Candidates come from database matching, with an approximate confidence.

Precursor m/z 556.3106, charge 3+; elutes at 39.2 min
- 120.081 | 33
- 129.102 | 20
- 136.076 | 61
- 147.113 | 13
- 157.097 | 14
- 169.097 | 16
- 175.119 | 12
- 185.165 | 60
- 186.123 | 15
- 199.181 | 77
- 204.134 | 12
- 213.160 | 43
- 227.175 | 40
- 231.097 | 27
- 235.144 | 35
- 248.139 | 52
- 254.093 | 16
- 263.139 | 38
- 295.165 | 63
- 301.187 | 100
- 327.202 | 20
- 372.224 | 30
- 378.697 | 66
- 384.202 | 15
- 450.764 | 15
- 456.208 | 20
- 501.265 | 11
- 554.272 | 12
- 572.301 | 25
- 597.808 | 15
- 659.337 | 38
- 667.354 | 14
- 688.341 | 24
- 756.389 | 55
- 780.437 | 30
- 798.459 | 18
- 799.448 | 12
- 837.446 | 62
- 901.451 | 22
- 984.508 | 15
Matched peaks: y1 +K = 147.113 | y2 +G = 204.134 | y3 +P = 301.187 | y4 +A = 372.224 | y5 +E = 501.265 | y6 +A = 572.301 | y7 +S = 659.337 | y8 +P = 756.389 | y8++ = 378.697 | y12++ = 597.808 | b2 +LL = 227.175 | y1-H2O = 129.102 | y2-H2O = 186.123 | b7-H2O = 780.437 | a2 = 199.181 | int. AP = 169.097 | int. LV-CO = 185.165 | int. LV = 213.160 | int. VFH = 384.202 | int. PSAEA = 456.208 | imm. F = 120.081
Hits:
1) LLVFHSTLPSAEAPGK (firm, 99%)
Molecular formula: C77H123N19O22; Monoisotopic mass: 1665.9090 Da; Backbone bonds with an ion: 10 of 15; Source protein: Protein transport protein Sec24C (PSYICH_LOCUS13853, A0A9P0GGX3); Location: 902-917; Taxon: Psylliodes chrysocephalus; Measured neutral mass: 1665.910 Da

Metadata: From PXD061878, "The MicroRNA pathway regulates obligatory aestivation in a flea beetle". The biological material was derived from Psylliodes chrysocephalus. enzyme=trypsin. Setup: Q Exactive, HCD.